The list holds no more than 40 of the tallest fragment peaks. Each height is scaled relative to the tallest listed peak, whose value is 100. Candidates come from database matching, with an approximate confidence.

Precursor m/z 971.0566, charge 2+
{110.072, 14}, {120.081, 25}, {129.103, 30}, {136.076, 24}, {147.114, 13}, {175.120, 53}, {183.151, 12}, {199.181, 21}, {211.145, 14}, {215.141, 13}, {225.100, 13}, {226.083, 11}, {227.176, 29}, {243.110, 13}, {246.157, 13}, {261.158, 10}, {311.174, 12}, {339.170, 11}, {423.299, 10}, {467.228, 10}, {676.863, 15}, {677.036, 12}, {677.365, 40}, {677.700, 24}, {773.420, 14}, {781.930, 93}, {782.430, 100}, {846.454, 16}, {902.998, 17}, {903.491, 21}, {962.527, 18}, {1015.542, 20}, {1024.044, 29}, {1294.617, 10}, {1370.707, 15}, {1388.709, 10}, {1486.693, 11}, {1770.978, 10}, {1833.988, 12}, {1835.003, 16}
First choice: ILITIVEEVETLRQER
Confidence: toss-up, 60%
Fragment matches: y1 175.120, a2 199.181, b2 227.176, b4-H2O 423.299, p-NH3²⁺ 962.527, y11-NH3 1370.707

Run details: Biological source: Homo sapiens. Experimental condition: material: integrin adhesion complexes from keratinocytes; time: 72 h culture; extract: DTBP-crosslinked integrin adhesion complex isolation, in-gel trypsin digestion. Digestion was done with trypsin. Note that the instrument was Q Exactive HF.